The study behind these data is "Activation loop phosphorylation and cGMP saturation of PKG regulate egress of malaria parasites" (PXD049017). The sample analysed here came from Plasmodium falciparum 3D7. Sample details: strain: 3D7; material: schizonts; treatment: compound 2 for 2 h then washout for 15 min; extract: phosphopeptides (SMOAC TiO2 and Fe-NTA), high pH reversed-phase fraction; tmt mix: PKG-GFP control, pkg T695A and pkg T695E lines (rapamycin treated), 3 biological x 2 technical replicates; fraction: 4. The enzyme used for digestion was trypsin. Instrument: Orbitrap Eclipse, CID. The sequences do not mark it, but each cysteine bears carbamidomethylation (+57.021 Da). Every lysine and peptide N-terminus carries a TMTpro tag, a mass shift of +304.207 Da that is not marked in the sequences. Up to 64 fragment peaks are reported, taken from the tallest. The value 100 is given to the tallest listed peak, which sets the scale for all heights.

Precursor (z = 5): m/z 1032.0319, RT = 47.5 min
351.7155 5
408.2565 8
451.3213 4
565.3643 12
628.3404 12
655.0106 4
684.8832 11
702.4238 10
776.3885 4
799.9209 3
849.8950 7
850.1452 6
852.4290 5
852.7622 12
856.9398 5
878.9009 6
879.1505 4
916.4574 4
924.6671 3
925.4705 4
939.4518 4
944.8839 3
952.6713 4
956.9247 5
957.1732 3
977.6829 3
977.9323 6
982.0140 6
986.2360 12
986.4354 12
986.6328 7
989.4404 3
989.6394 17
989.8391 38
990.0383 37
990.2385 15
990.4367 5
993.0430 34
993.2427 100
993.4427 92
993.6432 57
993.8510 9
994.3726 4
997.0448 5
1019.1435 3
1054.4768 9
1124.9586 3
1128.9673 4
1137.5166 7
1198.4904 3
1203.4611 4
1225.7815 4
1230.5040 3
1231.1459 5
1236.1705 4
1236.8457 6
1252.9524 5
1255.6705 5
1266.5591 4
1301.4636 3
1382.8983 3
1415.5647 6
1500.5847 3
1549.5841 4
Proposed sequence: NNNEYDT[Phospho]ES[Phospho]DDHADQNCDIHNNDIHNNDIPNNDIHNK 90%
Molecular formula: C190[13C]14H307N61[15N]4O86P2S
Precursor error: +0.7 ppm
Intensity explained: 17%
Bond coverage: 10 of 36
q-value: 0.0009
Species: Plasmodium falciparum
Stretches of unproven order: N1-E4, T7-D18, I19-D28, P30-D33
Peak assignments: y1 +K = 451.32 | y2 +N = 565.36 | y3 +H = 702.42 | y3++ = 351.72 | y4++ +I = 408.26 | y8 = 1255.67 | y8++ = 628.34 | y9++ +I = 684.88 | y19+++ = 852.43 | b4 = 776.39 | b5 +Y = 939.45 | b6 +D = 1054.48 | y13-NH3++ = 916.46 | b7-H3PO4 = 1137.52 | b8-H3PO4 = 1266.56 | y19+++ 13C = 852.76